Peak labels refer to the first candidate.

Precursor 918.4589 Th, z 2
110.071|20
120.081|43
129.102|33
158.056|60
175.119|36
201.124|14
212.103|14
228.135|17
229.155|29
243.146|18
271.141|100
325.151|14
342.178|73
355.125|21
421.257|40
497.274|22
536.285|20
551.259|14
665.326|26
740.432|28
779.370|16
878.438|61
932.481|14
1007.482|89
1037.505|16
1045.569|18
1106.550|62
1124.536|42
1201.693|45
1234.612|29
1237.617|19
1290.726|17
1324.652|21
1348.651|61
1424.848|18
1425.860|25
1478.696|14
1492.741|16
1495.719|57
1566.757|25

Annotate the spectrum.
175.119 y1+; 421.257 y3+; 536.285 y4+; 665.326 y5+; 878.438 y7+; 1007.482 y8+; 1106.550 y9+; 1234.612 y10+; 1348.651 y11+; 1495.719 y12+; 1566.757 y13+; 1478.696 y12-NH3+; 228.135 int QV; 342.178 int NQV; 120.081 imm. F

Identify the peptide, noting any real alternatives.
(ac)-NIAFNQVENVEDFVR
How sure: probable, 90%
Next best: none found

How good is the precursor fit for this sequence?
Taking 918.4498 as the calculated m/z, the error equals +9.9 ppm.